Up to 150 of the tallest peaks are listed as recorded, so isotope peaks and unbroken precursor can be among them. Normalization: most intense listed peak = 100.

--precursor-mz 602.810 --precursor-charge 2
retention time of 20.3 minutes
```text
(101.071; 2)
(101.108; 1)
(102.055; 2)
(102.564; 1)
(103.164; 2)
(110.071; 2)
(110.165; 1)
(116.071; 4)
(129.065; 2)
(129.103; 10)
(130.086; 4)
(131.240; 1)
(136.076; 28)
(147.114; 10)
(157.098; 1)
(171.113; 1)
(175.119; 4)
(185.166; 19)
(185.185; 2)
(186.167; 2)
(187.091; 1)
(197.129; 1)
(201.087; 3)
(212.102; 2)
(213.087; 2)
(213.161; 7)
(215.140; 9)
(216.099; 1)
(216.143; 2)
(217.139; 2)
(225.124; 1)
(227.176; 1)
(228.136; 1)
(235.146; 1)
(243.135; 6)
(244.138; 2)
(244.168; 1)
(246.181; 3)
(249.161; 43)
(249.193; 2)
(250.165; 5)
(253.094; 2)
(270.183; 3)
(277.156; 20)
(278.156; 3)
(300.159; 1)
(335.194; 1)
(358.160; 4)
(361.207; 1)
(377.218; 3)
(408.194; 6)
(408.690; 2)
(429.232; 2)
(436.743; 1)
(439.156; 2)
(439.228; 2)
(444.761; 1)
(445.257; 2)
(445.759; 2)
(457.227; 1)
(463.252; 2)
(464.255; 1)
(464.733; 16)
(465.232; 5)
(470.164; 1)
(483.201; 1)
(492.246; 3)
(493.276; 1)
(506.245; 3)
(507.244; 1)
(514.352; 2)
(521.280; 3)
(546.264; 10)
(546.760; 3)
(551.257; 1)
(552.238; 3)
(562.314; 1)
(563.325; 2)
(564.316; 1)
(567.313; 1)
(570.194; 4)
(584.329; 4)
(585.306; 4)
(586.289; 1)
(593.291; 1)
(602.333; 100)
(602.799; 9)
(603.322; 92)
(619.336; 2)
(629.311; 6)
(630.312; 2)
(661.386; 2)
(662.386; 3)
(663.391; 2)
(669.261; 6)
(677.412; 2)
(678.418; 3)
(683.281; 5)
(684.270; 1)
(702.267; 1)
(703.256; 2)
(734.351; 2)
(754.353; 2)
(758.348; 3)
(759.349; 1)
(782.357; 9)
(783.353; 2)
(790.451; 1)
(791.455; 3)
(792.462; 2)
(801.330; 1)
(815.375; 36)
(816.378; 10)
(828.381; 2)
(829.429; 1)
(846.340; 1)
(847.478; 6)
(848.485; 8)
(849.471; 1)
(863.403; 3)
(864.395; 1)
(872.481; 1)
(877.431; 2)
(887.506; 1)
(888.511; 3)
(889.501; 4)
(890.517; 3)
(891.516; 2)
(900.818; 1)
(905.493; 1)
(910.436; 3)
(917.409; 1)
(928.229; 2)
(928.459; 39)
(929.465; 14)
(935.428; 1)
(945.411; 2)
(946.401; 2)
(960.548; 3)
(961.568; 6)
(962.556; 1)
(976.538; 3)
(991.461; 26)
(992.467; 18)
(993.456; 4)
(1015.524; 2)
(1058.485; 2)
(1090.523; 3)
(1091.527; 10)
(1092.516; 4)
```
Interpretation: LYLGEHDMVK - near certain
PTMs: none | Molecular formula: C54H85N13O16S | Calculated monoisotopic mass: 1203.5958 Da | Backbone bonds with an ion: 9 of 9 | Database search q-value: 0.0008 | Cleavage: one end was not made by the enzyme | Order not fixed by the main ion series: none
Ions assigned: y1 at 147.114; y2 at 246.181; y3 at 377.218; y4 at 492.246; y5 at 629.311; y6 at 758.348; y7 at 815.375; y7++ at 408.194; y8 at 928.459; y8++ at 464.733; y9 at 1091.527; y9++ at 546.264; b2 at 277.156; b7 at 828.381; b9 at 1058.485; y1-H2O at 129.103; y1-NH3 at 130.086; y8-H2O at 910.436; a2 at 249.161; int LG at 171.113; int HD at 253.094; int GEHD at 439.156; int HDMV at 483.201; Imm-K at 101.108; Imm-E at 102.055; Imm-H at 110.071; Imm-Y at 136.076; a2 isotope at 250.165; b2 isotope at 278.156; y8++ isotope at 465.232; y5 isotope at 630.312; y6 isotope at 759.349; y7 isotope at 816.378; y8 isotope at 929.465

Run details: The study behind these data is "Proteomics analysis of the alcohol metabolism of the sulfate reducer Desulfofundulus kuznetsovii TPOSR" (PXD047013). Sample origin: Desulfofundulus sp. TPOSR. Experimental condition: strain: TPOSR (DSM 110707); genome: GCF_011393055.1; material: cells; treatment: lactate (20 mM) as electron donor; time: mid-exponential phase. Protease: trypsin. Fragmentation: HCD; instrument: Orbitrap Exploris 480.